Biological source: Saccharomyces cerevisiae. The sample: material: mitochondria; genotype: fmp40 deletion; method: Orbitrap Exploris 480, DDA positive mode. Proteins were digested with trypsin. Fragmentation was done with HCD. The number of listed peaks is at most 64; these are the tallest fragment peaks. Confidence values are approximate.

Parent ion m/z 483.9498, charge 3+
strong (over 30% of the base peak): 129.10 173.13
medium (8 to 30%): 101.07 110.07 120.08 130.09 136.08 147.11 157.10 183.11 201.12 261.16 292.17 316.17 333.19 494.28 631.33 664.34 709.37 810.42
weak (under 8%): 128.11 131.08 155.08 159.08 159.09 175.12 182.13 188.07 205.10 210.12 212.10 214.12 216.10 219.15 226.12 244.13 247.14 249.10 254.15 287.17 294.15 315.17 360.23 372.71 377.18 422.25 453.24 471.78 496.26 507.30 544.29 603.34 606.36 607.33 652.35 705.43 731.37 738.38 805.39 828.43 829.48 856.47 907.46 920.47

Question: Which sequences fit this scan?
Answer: (-17.03)-QVGVQHIVVFVNK (confidence 99%)

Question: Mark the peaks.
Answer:
ion	m/z
Q immonium	101.07
H immonium	110.07
F immonium	120.08
y_1-18	129.10
y_1-17	130.09
y_2^2	131.08
y_1	147.11
a_2	183.11
y_2-17	244.13
y_4^2	254.15
y_2	261.16
y_3	360.23
y_5	606.36
y_6	705.43
Probable co-eluting peptide: GVTGGVYKW, 2+, precursor 483.76. Ions: b_2 157.10, y_1 205.10, b_4 315.17, y_2 333.19, y_3 496.26, y_5 652.35, y_6 709.37, y_7 810.42